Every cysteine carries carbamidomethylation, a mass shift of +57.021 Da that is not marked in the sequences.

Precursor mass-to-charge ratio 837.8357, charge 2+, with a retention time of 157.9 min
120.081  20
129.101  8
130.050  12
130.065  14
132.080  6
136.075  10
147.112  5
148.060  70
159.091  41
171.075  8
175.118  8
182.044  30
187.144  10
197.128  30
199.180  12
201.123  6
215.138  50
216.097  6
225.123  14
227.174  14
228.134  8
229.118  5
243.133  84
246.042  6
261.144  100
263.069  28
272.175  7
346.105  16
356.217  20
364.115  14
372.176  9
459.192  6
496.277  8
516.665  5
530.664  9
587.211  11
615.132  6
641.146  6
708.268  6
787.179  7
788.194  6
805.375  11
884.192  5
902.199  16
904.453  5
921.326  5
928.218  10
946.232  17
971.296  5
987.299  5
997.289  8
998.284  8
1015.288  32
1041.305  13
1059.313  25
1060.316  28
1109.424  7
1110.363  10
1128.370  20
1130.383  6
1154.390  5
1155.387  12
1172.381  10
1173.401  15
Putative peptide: DM(ox)TLEGDDLILEIE with an iron(III) ion in place of three protons (+52.911 Da) (unlocalised)
Match probability: 90%
Precursor neutral mass: 1673.657 Da
Explained peaks: y2 (261.144), y2-H2O (243.133), y1 (148.060), internal TL (215.138), internal TL-H2O (197.128), b2 (263.069), b9 isotope (1060.316), b9 (1059.313), internal ILE (356.217), b8 (946.232), b3-H2O (346.105), b3 (364.115), internal LI (227.174), b9-H2O (1041.305), internal LI-CO (199.180), y1-H2O (130.050), internal TL-CO (187.144), b8-H2O (928.218), y3-H2O (372.176), internal DL-CO (201.123), b5-H2O (641.146), b4-H2O (459.192), b10-H2O (1154.390), internal DL (229.118)

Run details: The material is from Mus musculus. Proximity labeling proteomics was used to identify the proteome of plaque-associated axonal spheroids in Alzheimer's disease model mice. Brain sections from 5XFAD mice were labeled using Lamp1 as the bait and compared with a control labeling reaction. Protein digestion was performed with trypsin. MS2 spectra: HCD, acquired on Q Exactive.